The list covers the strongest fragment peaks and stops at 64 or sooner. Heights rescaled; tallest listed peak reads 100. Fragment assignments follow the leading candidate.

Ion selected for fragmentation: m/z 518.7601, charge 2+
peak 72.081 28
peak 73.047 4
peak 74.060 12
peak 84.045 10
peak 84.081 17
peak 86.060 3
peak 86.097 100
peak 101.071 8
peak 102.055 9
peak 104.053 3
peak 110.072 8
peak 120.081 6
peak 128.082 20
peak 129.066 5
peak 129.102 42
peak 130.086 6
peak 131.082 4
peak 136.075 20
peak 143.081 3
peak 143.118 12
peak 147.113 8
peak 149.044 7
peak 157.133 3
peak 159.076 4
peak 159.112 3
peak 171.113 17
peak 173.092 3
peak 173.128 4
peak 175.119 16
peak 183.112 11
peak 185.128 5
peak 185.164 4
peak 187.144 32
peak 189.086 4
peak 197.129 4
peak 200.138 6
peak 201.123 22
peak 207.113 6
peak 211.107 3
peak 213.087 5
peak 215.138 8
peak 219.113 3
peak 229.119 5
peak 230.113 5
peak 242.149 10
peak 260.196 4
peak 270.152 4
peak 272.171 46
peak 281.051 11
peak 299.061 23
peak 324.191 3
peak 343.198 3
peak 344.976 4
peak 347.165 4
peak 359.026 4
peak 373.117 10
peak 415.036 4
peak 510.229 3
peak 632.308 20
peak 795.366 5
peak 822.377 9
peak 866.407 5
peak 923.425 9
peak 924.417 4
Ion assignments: y(1)+ = 147.113; y(2)+ = 260.196; y(5)+ = 632.308; y(6)+ = 795.366; y(7)+ = 866.407; y(8)+ = 923.425; b(2)+ = 171.113; b(3)+ = 242.149; y(1)-H2O+ = 129.102; y(1)-NH3+ = 130.086; a(2)+ = 143.118; int(PC[+57.0215]D) = 373.117; imm(K-NH3) = 84.081; imm(L/I) = 86.097; imm(Y) = 136.075
Peptide call: LGAYPC[+57.0215]DLK
Conf.: very strong, 99%
Molecular formula: C46H73N11O14S
Protein match: CTP synthase (pyrG, E6MJ28)
Residues: 435-443
Organism: Pseudoramibacter alactolyticus
Order not fixed by the main ion series: P5-D7

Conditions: The study covers Anaerostipes caccae and Pseudoramibacter alactolyticus. Enzyme used for proteolysis: trypsin. Data were collected with HCD fragmentation on Q Exactive.